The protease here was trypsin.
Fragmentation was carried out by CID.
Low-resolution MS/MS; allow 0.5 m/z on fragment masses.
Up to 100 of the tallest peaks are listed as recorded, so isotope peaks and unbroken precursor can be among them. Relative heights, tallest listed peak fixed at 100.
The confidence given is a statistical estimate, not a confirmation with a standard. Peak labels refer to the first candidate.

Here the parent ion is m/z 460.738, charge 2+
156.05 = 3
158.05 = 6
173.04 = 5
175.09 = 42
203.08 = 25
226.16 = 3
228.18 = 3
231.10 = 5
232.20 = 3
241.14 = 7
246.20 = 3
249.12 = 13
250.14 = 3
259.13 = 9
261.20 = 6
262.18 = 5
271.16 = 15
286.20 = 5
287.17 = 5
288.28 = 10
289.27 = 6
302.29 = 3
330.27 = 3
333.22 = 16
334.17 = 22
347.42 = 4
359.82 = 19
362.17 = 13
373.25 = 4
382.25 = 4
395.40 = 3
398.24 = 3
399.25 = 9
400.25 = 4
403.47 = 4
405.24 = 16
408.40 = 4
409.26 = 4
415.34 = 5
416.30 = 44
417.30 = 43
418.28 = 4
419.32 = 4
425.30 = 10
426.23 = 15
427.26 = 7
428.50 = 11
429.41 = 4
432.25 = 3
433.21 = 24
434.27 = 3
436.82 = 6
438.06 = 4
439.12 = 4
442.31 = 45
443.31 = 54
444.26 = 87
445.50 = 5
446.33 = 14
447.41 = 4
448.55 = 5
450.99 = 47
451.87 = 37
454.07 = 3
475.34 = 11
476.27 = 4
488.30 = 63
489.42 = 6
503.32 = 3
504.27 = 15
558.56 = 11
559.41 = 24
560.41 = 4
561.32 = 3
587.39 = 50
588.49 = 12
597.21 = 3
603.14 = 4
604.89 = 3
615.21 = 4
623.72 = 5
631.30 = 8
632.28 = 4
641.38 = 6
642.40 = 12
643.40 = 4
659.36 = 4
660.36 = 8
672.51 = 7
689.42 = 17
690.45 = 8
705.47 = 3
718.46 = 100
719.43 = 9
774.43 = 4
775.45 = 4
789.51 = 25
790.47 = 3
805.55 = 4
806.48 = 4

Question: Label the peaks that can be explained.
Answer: a2 at 175.09; b2 at 203.08; y2 at 261.20; b3 at 334.17; y7(2+) at 359.82; y4-H2O at 399.25; a4 at 405.24; y4 at 417.30; y4 iso1 at 418.28; b4 at 433.21; b4 iso1 at 434.27; y5 at 488.30; y5 iso1 at 489.42; b5 at 504.27; y6 at 587.39; y6 iso1 at 588.49; b7-H2O at 642.40; b7-H2O iso1 at 643.40; b7 at 660.36; y7 at 718.46; y7 iso1 at 719.43; b8 at 774.43; y8 at 789.51; y8 iso1 at 790.47

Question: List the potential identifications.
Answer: MAMVAGVNK - 99%

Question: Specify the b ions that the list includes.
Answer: b2, b3, b4, b5, b7 and b8.

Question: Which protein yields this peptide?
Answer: Chaperonin GroEL (groEL, A0A1M5YVS5, Butyrivibrio fibrisolvens), residues 13 to 21.